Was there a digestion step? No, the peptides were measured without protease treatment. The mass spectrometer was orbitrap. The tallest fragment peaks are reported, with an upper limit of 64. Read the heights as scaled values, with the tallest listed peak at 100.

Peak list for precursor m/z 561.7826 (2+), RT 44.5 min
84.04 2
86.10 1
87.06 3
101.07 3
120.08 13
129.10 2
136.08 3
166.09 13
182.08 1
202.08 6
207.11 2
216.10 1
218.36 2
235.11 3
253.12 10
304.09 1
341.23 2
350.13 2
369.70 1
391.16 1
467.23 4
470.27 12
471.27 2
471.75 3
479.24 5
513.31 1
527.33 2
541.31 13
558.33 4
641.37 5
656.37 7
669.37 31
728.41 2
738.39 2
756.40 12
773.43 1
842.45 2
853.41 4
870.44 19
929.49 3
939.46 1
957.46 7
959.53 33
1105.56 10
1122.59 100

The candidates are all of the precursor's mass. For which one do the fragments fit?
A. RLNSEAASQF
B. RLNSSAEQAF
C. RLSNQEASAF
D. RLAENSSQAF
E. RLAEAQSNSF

E, sequence RLAEAQSNSF. In terms of matched b and y ions, the counts are 4 for A, 4 for B, 4 for C, 5 for D and 9 for E.

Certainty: 99%
What each peak is: imm. E-H2O = 84.04; imm. L/I = 86.10; imm. N = 87.06; imm. Q = 101.07; imm. F = 120.08; y1 = 166.09; int SN = 202.08; int QS = 216.10; y2-H2O = 235.11; y2 = 253.12; b3 = 341.23; y3-NH3 = 350.13; b7-H2O++ = 369.70; b4 = 470.27; b9++ = 479.24; a5 = 513.31; b5 = 541.31; a6 = 641.37; b6 = 669.37; a7 = 728.41; b7-H2O = 738.39; b7 = 756.40; a8 = 842.45; b8 = 870.44; b9-H2O = 939.46